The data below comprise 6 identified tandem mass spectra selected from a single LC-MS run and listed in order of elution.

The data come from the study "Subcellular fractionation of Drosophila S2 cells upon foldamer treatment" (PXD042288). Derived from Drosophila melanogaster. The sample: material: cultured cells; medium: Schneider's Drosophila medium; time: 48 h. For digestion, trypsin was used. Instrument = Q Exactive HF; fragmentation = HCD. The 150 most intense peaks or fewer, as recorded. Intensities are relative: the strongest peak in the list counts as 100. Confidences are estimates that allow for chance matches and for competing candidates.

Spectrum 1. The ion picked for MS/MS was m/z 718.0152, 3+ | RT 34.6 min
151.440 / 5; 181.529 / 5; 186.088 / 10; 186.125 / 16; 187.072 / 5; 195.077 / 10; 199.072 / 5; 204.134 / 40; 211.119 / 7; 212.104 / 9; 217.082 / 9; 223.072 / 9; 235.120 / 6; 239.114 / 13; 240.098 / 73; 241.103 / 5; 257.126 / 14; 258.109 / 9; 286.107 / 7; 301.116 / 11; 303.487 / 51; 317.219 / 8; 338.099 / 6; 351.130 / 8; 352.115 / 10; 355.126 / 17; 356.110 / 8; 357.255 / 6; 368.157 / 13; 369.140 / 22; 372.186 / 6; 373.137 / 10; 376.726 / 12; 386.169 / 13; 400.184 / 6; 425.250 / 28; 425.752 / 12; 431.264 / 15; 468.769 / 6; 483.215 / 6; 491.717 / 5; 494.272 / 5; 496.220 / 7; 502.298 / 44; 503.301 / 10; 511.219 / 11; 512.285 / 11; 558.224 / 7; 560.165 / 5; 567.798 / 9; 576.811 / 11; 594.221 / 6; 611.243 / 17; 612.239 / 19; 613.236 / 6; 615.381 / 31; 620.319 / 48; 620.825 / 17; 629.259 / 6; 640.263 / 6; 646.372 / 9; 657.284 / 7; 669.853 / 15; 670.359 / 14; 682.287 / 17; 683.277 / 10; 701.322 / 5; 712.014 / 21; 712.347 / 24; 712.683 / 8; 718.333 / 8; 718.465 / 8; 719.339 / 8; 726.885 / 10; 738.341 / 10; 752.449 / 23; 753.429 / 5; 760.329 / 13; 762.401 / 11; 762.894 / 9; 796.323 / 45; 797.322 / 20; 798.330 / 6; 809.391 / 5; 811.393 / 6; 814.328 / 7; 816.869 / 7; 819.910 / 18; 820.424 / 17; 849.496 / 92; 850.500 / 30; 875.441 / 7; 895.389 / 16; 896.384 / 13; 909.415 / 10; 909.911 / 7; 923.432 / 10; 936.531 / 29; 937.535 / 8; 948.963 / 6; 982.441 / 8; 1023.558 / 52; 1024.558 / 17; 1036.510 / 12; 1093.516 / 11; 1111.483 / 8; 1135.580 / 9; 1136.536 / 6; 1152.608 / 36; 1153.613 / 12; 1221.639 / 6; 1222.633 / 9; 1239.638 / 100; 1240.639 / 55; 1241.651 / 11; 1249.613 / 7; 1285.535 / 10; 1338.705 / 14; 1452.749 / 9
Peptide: QQEQDANVSESSPHIANIGK, 99%
Assigned peaks:
186.088 → int(AN)
186.125 → y2-H2O
187.072 → int(DA)
199.072 → int(SE-H2O)
204.134 → y2
217.082 → int(SE)
235.120 → int(PH)
239.114 → b2-H2O
240.098 → b2-NH3
241.103 → b2-NH3 iso1
257.126 → b2
258.109 → int(QE)
301.116 → int(DAN)
317.219 → y3
355.126 → int(EQD-H2O)
368.157 → b3-H2O
369.140 → b3-NH3
373.137 → int(EQD)
376.726 → y7²⁺
386.169 → b3
400.184 → int(DANV)
425.250 → y8²⁺
425.752 → y8²⁺ iso1
431.264 → y4
468.769 → y9²⁺
496.220 → b4-H2O
502.298 → y5
503.301 → y5 iso1
512.285 → y10²⁺
567.798 → y11-H2O²⁺
576.811 → y11²⁺
611.243 → b5-H2O
612.239 → b5-NH3
613.236 → b5-NH3 iso1
615.381 → y6
620.319 → y12²⁺
620.825 → y12²⁺ iso1
629.259 → b5
646.372 → int(PHIANI)
669.853 → y13²⁺
670.359 → y13²⁺ iso1
682.287 → b6-H2O
683.277 → b6-NH3
712.014 → parent-H2O³⁺
712.347 → parent-H2O³⁺ iso1
712.683 → parent-H2O³⁺ iso2
726.885 → y14²⁺
752.449 → y7
760.329 → b14-H2O²⁺
762.401 → y15²⁺
796.323 → b7-H2O
797.322 → b7-H2O iso1
798.330 → b7-H2O iso2
811.393 → y16-NH3²⁺
814.328 → b7
816.869 → b15-H2O²⁺
819.910 → y16²⁺
849.496 → y8
850.500 → y8 iso1
875.441 → y17-NH3²⁺
895.389 → b8-H2O
909.415 → b17-H2O²⁺
909.911 → b17-H2O²⁺ iso1
936.531 → y9
937.535 → y9 iso1
982.441 → b9-H2O
1023.558 → y10
1024.558 → y10 iso1
1111.483 → b10-H2O
1135.580 → y11-NH3
1152.608 → y11
1153.613 → y11 iso1
1221.639 → y12-H2O
1222.633 → y12-H2O iso1
1239.638 → y12
1240.639 → y12 iso1
1241.651 → y12 iso2
1285.535 → b12-H2O
1338.705 → y13
1452.749 → y14

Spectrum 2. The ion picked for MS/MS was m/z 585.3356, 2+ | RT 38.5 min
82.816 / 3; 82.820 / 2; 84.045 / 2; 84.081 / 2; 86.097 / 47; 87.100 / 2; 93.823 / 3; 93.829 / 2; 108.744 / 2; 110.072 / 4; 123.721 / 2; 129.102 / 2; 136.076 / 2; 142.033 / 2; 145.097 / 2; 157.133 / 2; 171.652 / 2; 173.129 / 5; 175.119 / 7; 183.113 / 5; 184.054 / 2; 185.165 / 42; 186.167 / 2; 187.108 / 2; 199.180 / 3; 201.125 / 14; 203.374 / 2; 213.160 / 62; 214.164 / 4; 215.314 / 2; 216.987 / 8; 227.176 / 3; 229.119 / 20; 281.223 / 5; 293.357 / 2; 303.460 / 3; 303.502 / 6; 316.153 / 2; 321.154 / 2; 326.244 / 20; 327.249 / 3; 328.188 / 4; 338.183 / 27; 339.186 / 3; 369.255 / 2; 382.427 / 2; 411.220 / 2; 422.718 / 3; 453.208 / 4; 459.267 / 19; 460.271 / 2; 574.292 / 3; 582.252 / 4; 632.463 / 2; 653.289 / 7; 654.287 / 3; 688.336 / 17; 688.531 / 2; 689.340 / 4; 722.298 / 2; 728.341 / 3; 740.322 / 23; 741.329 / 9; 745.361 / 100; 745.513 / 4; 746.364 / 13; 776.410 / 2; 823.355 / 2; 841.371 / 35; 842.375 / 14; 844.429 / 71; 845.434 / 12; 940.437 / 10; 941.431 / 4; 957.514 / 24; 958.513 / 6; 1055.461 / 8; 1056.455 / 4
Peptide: VLIVGGGDGGVAR, 99%
Assigned peaks:
86.097 → immonium L/I
87.100 → immonium L/I iso1
175.119 → y1
185.165 → a2
186.167 → a2 iso1
199.180 → int(LI-CO)
213.160 → b2
214.164 → b2 iso1
227.176 → int(LI)
326.244 → b3
327.249 → b3 iso1
422.718 → y10²⁺
459.267 → y5
460.271 → y5 iso1
574.292 → y6
688.336 → y8
689.340 → y8 iso1
745.361 → y9
746.364 → y9 iso1
844.429 → y10
845.434 → y10 iso1
957.514 → y11
958.513 → y11 iso1
Probably co-isolated: LDVTSAEDYR (2+), giving b2 229.119, b3 328.188, y2 338.183, y3 453.208, y4 582.252, y5 653.289, y6 740.322, y7 841.371, y8 940.437, y9 1055.461

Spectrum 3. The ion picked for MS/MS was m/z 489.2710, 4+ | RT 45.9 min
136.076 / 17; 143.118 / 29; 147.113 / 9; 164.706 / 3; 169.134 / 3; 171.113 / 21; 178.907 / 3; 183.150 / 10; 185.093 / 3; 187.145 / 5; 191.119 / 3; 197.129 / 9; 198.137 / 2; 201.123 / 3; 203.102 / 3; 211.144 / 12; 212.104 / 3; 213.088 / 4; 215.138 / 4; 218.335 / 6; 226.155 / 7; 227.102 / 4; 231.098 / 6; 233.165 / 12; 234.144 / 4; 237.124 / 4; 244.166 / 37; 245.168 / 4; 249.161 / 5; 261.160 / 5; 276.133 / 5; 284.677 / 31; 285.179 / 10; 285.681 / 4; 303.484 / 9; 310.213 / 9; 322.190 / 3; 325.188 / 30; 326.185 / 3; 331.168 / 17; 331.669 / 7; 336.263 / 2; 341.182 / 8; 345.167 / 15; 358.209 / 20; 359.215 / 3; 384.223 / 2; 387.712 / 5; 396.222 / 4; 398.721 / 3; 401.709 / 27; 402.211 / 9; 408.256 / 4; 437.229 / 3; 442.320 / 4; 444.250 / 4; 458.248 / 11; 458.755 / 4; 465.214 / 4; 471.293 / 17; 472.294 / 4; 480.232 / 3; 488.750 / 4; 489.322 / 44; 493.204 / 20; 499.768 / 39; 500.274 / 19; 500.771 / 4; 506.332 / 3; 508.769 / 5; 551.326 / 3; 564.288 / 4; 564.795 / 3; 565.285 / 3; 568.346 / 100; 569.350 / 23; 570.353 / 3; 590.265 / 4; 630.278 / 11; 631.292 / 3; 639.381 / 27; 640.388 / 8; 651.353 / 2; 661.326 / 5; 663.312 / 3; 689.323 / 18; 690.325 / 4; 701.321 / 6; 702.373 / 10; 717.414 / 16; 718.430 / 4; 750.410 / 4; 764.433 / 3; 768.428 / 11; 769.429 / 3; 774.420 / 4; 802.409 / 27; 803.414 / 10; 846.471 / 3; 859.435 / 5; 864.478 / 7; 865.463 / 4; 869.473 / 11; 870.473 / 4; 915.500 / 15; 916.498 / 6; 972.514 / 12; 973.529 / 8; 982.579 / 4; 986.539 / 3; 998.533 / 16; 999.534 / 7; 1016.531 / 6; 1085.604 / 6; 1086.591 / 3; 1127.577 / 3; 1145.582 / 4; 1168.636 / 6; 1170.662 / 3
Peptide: VAPEEHPVLLTEAPLNPK, 99%
Assigned peaks:
143.118 → a2
147.113 → y1
171.113 → b2
226.155 → y2-H2O
244.166 → y2
245.168 → y2 iso1
284.677 → y5²⁺
285.179 → y5²⁺ iso1
285.681 → y5²⁺ iso2
310.213 → int(PVL)
325.188 → int(PLN)
341.182 → y3-NH3
358.209 → y3
359.215 → y3 iso1
396.222 → int(APLN)
471.293 → y4
472.294 → y4 iso1
493.204 → int(PEEH)
551.326 → y5-NH3
568.346 → y5
569.350 → y5 iso1
570.353 → y5 iso2
639.381 → y6
640.388 → y6 iso1
663.312 → b6
689.323 → int(PEEHPV)
690.325 → int(PEEHPV) iso1
750.410 → y7-H2O
768.428 → y7
769.429 → y7 iso1
859.435 → b8
869.473 → y8
870.473 → y8 iso1
972.514 → b9
1085.604 → b10
1168.636 → b11-H2O

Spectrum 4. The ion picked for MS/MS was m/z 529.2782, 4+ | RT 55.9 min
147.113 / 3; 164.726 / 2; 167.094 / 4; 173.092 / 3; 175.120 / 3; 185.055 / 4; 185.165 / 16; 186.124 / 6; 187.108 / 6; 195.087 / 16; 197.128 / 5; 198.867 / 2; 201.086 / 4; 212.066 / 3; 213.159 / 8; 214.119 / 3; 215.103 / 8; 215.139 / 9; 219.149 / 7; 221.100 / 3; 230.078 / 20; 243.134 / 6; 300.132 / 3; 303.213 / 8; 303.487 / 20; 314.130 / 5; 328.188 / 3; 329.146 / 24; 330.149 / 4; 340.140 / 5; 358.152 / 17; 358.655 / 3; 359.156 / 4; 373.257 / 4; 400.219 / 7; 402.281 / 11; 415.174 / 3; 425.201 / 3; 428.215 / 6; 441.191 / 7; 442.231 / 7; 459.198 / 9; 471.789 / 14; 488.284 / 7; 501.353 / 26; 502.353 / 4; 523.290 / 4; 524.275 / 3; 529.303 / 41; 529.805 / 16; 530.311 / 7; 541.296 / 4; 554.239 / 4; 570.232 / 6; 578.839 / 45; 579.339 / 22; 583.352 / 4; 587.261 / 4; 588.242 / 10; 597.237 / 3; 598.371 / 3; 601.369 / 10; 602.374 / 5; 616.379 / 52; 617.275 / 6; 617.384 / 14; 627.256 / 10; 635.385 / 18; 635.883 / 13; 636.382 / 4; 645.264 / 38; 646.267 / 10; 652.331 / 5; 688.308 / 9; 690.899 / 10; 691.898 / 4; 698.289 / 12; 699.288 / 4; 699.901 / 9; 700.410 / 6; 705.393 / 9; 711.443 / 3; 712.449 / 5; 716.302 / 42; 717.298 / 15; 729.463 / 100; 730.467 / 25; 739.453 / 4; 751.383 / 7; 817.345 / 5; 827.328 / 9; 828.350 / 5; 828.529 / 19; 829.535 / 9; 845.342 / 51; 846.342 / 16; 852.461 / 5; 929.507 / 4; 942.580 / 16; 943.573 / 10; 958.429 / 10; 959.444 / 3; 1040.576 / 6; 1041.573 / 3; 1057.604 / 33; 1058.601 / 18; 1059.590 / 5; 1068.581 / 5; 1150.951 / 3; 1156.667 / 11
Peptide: GHYTEGAELVDNVLDVVRK, 98%
Assigned peaks:
147.113 → y1
167.094 → a2
173.092 → int(AE-CO)
185.165 → int(LV-CO)
186.124 → int(NV-CO)
187.108 → int(VD-CO)
195.087 → b2
201.086 → int(AE)
213.159 → int(LV)
214.119 → int(NV)
215.103 → int(VD)
215.139 → int(EL-CO)
221.100 → b4-H2O²⁺
230.078 → int(DN)
243.134 → int(EL)
303.213 → y2
314.130 → b6-H2O²⁺
328.188 → int(LVD)
329.146 → int(VDN)
330.149 → int(VDN) iso1
340.140 → b3-H2O
358.152 → b3
359.156 → int(TEGA)
402.281 → y3
428.215 → int(VDNV)
441.191 → b4-H2O
442.231 → int(LVDN)
459.198 → b4
471.789 → y8²⁺
501.353 → y4
502.353 → y4 iso1
570.232 → b5-H2O
578.839 → y10²⁺
579.339 → y10²⁺ iso1
588.242 → b5
598.371 → y5-H2O
616.379 → y5
617.384 → y5 iso1
627.256 → b6-H2O
635.385 → y11²⁺
635.883 → y11²⁺ iso1
636.382 → y11²⁺ iso2
645.264 → b6
646.267 → b6 iso1
688.308 → a7
690.899 → y12-H2O²⁺
698.289 → b7-H2O
699.288 → b7-H2O iso1
699.901 → y12²⁺
711.443 → y6-H2O
716.302 → b7
717.298 → b7 iso1
729.463 → y6
730.467 → y6 iso1
817.345 → a8
827.328 → b8-H2O
828.529 → y7
829.535 → y7 iso1
845.342 → b8
846.342 → b8 iso1
942.580 → y8
958.429 → b9
1040.576 → y9-NH3
1041.573 → y9-NH3 iso1
1057.604 → y9
1058.601 → y9 iso1
1156.667 → y10

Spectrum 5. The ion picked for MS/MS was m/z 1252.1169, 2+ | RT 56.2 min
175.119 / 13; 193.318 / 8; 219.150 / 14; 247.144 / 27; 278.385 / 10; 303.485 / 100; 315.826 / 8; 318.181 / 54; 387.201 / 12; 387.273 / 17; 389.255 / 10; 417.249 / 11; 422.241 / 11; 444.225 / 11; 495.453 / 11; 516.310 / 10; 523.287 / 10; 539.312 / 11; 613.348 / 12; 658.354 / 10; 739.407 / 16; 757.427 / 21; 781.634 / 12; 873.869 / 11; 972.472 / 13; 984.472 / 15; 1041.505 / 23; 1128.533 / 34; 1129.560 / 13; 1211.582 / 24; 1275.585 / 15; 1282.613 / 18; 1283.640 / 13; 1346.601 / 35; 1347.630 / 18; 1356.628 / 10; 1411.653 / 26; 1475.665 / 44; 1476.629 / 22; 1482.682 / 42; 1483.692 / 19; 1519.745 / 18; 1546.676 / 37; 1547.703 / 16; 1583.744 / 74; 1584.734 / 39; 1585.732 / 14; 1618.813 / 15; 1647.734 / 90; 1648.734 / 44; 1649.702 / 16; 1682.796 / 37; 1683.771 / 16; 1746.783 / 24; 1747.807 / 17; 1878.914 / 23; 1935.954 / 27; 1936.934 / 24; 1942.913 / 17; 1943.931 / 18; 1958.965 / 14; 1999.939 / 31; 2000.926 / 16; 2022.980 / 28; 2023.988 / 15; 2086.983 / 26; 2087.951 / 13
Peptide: VFAVSGPVVTAEAM[+15.9949]SGSAM[+15.9949]YELVR, 99%
Assigned peaks:
175.119 → y1
219.150 → a2
247.144 → b2
318.181 → b3
387.273 → y3
389.255 → a4
417.249 → b4
516.310 → y4
658.354 → b7
739.407 → b8-H2O
757.427 → b8
984.472 → y8
1041.505 → y9
1128.533 → y10
1275.585 → y11
1282.613 → y12-CH4SO
1346.601 → y12
1411.653 → y13-CH4SO
1475.665 → y13
1482.682 → y14-CH4SO
1483.692 → y14-CH4SO iso1
1519.745 → b16
1546.676 → y14
1583.744 → y15-CH4SO
1584.734 → y15-CH4SO iso1
1585.732 → y15-CH4SO iso2
1647.734 → y15
1648.734 → y15 iso1
1682.796 → y16-CH4SO
1746.783 → y16
1878.914 → y18-CH4SO
1935.954 → y19-CH4SO
1942.913 → y18
1943.931 → y18 iso1
1999.939 → y19
2000.926 → y19 iso1
2022.980 → y20-CH4SO
2023.988 → y20-CH4SO iso1
2086.983 → y20

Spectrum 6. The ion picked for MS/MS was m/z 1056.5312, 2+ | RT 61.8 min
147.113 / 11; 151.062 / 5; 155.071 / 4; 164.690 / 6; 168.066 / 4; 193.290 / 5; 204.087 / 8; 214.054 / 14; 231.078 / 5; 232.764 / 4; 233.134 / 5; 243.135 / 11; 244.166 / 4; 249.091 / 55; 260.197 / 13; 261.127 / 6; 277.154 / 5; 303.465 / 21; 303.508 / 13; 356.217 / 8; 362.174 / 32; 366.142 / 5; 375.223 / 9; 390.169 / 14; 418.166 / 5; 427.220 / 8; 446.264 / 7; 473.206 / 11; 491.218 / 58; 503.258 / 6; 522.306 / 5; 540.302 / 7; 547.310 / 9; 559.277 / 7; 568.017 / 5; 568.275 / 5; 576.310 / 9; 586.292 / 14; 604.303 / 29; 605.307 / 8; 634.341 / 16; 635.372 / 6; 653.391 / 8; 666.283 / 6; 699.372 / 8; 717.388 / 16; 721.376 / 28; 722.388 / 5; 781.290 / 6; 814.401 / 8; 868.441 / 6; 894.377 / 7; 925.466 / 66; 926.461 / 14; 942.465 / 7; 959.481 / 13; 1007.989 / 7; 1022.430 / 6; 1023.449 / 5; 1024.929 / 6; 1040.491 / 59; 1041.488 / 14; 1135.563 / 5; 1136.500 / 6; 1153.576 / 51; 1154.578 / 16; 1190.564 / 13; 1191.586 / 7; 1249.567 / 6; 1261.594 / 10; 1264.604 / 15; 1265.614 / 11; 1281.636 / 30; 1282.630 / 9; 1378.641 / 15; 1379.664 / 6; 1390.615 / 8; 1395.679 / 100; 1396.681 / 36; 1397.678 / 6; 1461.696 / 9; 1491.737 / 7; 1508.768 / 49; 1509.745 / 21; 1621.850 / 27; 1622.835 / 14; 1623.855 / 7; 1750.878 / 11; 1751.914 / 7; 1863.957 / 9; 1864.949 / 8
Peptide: TM[+15.9949]LELLNQLDGFSSTADIK, 99%
Assigned peaks:
147.113 → y1
231.078 → b2-H2O
233.134 → int(M[+15.9949]L-CO)
243.135 → int(LE)
249.091 → b2
260.197 → y2
261.127 → int(M[+15.9949]L)
356.217 → int(LEL)
362.174 → b3
375.223 → y3
390.169 → int(M[+15.9949]LE)
427.220 → b4-CH4SO
446.264 → y4
473.206 → b4-H2O
491.218 → b4
503.258 → int(M[+15.9949]LEL)
540.302 → b5-CH4SO
547.310 → y5
576.310 → a5
586.292 → b5-H2O
604.303 → b5
605.307 → b5 iso1
634.341 → y6
653.391 → b6-CH4SO
699.372 → b6-H2O
717.388 → b6
721.376 → y7
814.401 → b7-NH3
868.441 → y8
925.466 → y9
926.461 → y9 iso1
942.465 → b8-NH3
959.481 → b8
1040.491 → y10
1041.488 → y10 iso1
1135.563 → y11-H2O
1153.576 → y11
1154.578 → y11 iso1
1264.604 → y12-NH3
1265.614 → y12-NH3 iso1
1281.636 → y12
1282.630 → y12 iso1
1378.641 → y13-NH3
1395.679 → y13
1396.681 → y13 iso1
1397.678 → y13 iso2
1461.696 → b13-NH3
1491.737 → y14-NH3
1508.768 → y14
1621.850 → y15
1750.878 → y16
1863.957 → y17
1864.949 → y17 iso1